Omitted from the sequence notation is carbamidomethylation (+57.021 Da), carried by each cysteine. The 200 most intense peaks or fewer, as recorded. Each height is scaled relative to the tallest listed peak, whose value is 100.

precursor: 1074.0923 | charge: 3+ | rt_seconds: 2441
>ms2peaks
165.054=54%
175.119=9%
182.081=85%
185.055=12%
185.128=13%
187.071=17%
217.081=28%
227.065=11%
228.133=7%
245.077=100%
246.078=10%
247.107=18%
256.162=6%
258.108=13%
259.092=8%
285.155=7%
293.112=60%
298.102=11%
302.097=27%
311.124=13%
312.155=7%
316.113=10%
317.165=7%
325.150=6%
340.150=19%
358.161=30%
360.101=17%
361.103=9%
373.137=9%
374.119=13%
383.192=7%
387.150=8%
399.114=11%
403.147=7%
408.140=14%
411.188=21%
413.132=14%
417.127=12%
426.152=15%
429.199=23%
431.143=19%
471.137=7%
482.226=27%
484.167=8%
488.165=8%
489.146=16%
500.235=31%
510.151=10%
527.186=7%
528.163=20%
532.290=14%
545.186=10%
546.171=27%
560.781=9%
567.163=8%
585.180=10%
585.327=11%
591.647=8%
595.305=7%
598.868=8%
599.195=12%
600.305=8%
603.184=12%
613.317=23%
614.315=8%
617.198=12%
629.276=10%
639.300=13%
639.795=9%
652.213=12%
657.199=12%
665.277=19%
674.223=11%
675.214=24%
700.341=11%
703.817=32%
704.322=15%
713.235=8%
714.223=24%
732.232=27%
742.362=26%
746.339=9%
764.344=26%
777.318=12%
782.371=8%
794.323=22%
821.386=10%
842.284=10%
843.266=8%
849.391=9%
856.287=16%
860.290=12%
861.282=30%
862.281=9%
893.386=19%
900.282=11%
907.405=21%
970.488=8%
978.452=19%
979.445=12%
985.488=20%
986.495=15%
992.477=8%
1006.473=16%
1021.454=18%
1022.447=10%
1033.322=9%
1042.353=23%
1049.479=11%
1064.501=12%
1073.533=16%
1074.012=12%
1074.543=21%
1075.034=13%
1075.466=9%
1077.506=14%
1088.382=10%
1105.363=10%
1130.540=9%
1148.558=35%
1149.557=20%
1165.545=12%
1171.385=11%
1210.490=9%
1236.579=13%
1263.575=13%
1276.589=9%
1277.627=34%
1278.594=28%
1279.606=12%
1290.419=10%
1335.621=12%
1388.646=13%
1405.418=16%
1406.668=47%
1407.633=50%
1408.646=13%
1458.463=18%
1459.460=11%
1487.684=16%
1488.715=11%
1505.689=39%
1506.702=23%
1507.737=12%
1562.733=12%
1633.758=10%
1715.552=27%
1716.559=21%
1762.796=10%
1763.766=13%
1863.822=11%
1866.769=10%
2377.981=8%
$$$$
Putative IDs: {"EDLAALEKDYEEVGAEGDDEGEGEDEDEY": "99%"}
Precursor error: +0.5 ppm; Share of listed intensity explained: 47%; Bonds covered: 20 of 28; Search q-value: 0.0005; Protein match: Tubulin alpha chain (TUA6, A0A0S0N5Y9); Protein positions: 423-451; Measured neutral mass: 3219.255 Da
Annotated peaks:
  182.081 y1+
  185.128 internal LA
  187.071 internal EG
  217.081 a2+
  227.065 b2-H2O+
  228.133 internal VGA
  245.077 b2+
  246.078 b2+ isotope
  258.108 internal GAE
  259.092 internal EE
  293.112 y2-H2O+
  298.102 internal EGE-H2O
  302.097 internal EGD
  311.124 y2+
  316.113 internal EGE
  340.150 b3-H2O+
  358.161 b3+
  360.101 internal DDE
  361.103 internal DDE isotope
  373.137 internal AEGD
  374.119 internal EDE
  408.140 y3-H2O+
  411.188 b4-H2O+
  417.127 internal EGDD
  426.152 y3+
  429.199 b4+
  431.143 internal DEGE
  482.226 b5-H2O+
  489.146 internal EDED
  500.235 b5+
  585.327 a6+
  595.305 b6-H2O+
  613.317 b6+
  614.315 b6+ isotope
  639.300 b11++
  652.213 y5-H2O+
  703.817 b12++
  704.322 b12++ isotope
  742.362 b7+
  856.287 y7+
  985.488 b9+
  986.495 b9+ isotope
  1042.353 y9+
  1130.540 b10-H2O+
  1148.558 b10+
  1149.557 b10+ isotope
  1171.385 y10+
  1388.646 b12-H2O+
  1458.463 y13+
  1459.460 y13+ isotope
  1487.684 b13-H2O+
  1505.689 b13+
  1506.702 b13+ isotope
  1562.733 b14+
  1633.758 b15+
  1715.552 y16+
  1716.559 y16+ isotope
  1762.796 b16+

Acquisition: Species: Nicotiana benthamiana. Experimental condition: material: leaf; treatment: biotin labelling; time: 30 min; extract: streptavidin enrichment of biotinylated proteins. The proteins were cleaved with trypsin. Instrument = Q Exactive; fragmentation = HCD.